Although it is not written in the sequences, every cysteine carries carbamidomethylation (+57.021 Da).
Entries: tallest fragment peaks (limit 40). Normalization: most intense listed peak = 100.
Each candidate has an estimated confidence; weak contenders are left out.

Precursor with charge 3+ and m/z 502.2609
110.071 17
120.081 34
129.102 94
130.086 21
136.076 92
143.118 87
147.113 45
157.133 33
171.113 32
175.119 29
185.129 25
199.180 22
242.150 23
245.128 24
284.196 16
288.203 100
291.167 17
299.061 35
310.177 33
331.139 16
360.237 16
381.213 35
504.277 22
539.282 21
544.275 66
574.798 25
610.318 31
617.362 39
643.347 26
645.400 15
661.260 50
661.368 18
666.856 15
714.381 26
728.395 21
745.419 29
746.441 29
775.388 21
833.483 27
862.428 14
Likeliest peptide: LKEYEQAVYAYK
Match confidence: confident
Not ruled out: none in contention
Formula: C71H105N15O21
Calculated monoisotopic mass: 1503.7609 Da
Explained intensity: 34%
Cleavages seen: 6 of 11
Measured neutral mass: 1503.761 Da
Order not fixed by the main ion series: L1-Q6
Assignments: 129.10 -> y1-H2O | 136.08 -> imm. Y | 544.28 -> y4 | 147.11 -> y1 | 381.21 -> y3 | 310.18 -> y2 | 643.35 -> y5 | 714.38 -> y6 | 130.09 -> y1-NH3 | 862.43 -> b7
Likely interfering peptide: GILAADESTATIGKR [z=3] - 171.11 -> b2 | 175.12 -> y1 | 284.20 -> b3 | 360.24 -> y3 | 645.40 -> y6 | 833.48 -> y8

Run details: Species sampled: Nasonia vitripennis. Protein digestion was performed with trypsin. Tandem mass spectra were obtained on Q Exactive HF.